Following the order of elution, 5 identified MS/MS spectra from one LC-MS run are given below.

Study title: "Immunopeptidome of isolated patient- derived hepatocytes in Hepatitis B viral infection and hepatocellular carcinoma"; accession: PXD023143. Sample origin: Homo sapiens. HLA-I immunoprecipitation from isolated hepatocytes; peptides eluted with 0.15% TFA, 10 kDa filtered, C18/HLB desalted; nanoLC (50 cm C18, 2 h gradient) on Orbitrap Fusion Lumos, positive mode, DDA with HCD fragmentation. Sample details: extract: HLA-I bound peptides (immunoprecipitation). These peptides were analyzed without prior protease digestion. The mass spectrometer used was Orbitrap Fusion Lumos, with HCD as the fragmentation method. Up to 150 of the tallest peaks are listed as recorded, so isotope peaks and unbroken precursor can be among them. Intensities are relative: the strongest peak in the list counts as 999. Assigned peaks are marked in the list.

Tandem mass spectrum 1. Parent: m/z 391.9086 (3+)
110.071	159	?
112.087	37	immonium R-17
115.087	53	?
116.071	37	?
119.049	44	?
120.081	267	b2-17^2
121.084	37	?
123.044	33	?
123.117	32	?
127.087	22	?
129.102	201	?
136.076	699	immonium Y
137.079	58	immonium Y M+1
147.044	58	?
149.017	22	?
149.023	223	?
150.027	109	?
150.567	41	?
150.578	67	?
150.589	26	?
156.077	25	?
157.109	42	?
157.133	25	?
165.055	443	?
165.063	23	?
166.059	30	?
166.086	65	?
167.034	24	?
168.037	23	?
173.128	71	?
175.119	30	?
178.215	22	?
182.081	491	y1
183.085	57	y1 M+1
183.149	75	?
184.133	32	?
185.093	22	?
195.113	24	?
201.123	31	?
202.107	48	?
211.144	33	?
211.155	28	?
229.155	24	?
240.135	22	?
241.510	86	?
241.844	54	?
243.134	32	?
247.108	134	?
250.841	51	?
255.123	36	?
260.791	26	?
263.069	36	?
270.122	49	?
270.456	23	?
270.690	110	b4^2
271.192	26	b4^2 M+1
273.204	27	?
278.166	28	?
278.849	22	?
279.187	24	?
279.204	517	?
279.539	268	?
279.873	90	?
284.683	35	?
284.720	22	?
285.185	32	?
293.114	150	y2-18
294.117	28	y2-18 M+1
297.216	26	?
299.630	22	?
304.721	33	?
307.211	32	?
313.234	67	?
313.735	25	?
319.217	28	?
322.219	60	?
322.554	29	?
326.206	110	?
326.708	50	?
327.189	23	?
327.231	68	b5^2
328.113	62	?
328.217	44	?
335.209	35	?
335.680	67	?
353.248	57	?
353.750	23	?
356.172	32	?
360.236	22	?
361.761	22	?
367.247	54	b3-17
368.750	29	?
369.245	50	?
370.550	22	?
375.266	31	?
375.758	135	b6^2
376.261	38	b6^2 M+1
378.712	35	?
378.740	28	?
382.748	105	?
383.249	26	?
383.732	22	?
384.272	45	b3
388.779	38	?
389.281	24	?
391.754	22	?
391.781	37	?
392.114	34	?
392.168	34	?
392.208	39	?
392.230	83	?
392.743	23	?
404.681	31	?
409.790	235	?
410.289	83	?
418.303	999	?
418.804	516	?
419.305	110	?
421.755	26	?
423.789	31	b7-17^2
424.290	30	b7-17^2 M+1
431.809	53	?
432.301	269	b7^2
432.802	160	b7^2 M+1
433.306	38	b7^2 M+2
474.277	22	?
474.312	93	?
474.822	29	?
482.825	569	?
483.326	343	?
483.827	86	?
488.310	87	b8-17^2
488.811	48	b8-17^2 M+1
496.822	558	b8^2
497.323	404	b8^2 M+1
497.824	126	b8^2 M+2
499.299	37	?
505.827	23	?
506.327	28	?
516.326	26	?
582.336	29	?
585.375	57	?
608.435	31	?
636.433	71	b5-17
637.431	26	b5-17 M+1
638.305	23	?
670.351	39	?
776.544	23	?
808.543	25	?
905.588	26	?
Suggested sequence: RVKRLPLEY - very strong
Cleavages seen: 6 of 8; Organism: Homo sapiens

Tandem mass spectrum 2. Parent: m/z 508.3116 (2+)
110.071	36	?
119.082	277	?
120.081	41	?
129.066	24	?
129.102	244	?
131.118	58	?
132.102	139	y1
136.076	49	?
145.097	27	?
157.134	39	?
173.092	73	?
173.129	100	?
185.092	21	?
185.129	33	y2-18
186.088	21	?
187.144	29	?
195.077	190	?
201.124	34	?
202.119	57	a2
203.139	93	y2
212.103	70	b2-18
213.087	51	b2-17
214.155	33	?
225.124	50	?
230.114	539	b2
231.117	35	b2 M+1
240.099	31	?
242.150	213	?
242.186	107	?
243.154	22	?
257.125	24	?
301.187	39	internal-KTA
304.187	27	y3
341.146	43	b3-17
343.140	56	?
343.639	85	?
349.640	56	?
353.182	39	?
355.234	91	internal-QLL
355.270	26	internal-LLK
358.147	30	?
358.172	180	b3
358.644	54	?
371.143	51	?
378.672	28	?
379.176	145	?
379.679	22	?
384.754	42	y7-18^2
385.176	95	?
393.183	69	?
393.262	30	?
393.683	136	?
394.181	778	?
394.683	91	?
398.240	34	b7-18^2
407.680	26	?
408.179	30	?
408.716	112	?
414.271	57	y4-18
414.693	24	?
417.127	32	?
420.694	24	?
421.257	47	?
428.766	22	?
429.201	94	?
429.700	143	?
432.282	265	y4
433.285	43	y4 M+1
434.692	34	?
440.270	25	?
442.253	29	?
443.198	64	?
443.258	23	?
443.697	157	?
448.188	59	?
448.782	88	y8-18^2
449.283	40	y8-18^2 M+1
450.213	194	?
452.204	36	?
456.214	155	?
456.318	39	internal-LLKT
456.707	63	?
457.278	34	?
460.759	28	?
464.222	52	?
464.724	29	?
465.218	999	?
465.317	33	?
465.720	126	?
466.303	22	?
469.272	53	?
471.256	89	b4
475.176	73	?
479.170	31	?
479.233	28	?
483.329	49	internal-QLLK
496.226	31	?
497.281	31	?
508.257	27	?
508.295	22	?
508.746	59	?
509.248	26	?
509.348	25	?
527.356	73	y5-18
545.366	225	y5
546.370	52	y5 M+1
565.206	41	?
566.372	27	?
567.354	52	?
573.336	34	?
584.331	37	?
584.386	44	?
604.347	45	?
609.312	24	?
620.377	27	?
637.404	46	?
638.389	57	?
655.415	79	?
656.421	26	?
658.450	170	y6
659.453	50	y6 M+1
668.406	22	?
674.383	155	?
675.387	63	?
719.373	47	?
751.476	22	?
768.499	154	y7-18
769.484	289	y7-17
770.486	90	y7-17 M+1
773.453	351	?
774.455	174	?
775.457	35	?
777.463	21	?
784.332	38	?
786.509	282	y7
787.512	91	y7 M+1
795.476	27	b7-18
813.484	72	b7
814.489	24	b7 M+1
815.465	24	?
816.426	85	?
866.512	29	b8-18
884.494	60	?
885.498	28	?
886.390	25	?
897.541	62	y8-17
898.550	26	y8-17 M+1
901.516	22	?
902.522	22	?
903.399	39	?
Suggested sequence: TQQLLKTAL - very strong
Cleavages seen: 7 of 8; Organism: Homo sapiens

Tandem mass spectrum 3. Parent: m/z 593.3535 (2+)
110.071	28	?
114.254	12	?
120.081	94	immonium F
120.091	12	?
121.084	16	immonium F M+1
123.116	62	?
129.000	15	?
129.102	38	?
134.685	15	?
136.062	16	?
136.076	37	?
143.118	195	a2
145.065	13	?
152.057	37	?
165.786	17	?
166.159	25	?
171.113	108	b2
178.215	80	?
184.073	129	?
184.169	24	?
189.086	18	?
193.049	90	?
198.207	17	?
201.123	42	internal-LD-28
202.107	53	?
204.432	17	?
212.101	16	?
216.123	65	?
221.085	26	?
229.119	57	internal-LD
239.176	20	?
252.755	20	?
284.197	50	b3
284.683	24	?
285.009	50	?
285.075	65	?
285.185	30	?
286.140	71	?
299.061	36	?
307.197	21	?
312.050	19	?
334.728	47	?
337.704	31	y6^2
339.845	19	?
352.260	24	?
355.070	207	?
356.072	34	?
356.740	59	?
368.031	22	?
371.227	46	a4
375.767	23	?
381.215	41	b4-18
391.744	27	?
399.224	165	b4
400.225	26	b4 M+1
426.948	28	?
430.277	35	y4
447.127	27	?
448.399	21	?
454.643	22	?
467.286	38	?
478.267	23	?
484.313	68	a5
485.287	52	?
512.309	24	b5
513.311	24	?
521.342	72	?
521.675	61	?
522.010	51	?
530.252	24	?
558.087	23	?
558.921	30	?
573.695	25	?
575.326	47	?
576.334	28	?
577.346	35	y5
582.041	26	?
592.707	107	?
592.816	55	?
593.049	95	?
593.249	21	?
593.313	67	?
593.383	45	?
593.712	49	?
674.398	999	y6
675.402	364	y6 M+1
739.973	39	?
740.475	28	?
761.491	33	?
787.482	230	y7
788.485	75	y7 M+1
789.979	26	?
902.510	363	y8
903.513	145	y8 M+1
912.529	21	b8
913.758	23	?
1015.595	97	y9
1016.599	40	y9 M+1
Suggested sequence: GLLDLPFRVGV - very strong
Cleavages seen: 7 of 10; Organism: Homo sapiens

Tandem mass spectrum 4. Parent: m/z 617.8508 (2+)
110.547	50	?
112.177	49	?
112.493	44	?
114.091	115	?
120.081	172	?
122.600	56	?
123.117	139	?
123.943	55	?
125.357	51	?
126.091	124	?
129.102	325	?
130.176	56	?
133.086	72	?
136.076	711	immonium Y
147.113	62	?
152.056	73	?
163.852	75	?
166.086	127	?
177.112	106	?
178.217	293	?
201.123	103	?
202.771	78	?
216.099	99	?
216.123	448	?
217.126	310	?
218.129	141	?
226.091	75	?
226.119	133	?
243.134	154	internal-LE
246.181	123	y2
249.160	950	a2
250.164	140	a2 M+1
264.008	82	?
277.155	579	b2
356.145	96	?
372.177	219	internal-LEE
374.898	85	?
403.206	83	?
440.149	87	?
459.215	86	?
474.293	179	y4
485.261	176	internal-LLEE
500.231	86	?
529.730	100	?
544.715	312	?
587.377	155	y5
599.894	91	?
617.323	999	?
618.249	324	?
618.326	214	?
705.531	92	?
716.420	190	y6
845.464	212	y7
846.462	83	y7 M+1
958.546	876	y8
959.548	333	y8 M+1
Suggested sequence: YLLEEILDKV - very strong
Cleavages seen: 6 of 9; Organism: Homo sapiens

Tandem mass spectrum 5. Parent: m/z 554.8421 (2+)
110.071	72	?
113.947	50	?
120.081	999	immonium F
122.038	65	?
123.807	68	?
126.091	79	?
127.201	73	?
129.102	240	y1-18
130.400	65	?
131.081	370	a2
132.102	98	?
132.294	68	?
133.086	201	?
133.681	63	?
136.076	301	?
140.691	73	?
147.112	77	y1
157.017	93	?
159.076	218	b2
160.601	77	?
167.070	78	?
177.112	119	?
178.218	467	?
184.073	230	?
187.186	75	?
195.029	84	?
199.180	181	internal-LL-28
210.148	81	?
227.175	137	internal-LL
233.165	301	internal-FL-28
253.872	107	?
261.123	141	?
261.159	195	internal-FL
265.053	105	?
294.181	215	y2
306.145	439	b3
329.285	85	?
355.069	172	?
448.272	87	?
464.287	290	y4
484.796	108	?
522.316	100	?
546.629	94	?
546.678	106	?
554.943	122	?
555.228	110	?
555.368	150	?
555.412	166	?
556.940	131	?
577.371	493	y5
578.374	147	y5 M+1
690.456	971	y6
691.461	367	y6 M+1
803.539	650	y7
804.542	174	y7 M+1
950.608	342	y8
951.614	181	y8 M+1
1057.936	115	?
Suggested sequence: SAFLLLGLFK - very strong
Cleavages seen: 7 of 9; Organism: Homo sapiens